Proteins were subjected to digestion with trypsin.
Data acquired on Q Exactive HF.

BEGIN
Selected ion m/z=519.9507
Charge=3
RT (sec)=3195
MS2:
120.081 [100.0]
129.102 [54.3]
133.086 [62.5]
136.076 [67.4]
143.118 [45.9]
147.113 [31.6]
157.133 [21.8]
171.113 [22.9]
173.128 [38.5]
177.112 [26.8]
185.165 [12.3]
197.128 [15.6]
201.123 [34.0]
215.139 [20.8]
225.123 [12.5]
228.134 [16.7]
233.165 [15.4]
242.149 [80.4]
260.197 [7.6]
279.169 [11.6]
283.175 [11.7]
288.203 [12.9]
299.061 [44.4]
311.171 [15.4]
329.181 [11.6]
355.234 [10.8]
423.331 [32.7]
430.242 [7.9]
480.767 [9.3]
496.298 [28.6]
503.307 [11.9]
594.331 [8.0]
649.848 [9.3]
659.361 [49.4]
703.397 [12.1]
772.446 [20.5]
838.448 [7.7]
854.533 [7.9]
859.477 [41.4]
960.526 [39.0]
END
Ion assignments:
136.08 imm Y
228.13 internal GGL
242.15 b3
288.20 y2
329.18 internal GGLT
430.24 y7++
480.77 y8++
496.30 y4
594.33 y11++
649.85 y12-H2O++
659.36 y5
772.45 y6
859.48 y7
960.53 y8
Plausible peptides:
1. AGIEGGLTSLYAHLR: 99%
Modified residues: none | Calculated monoisotopic mass: 1556.8311 Da | Precursor error: -0.5 ppm | Matched intensity: 37% | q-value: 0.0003 | Neutral mass: 1556.830 Da | Order not shown by the fragments: A1-I3, G5-L7, A12-H13, L14-R15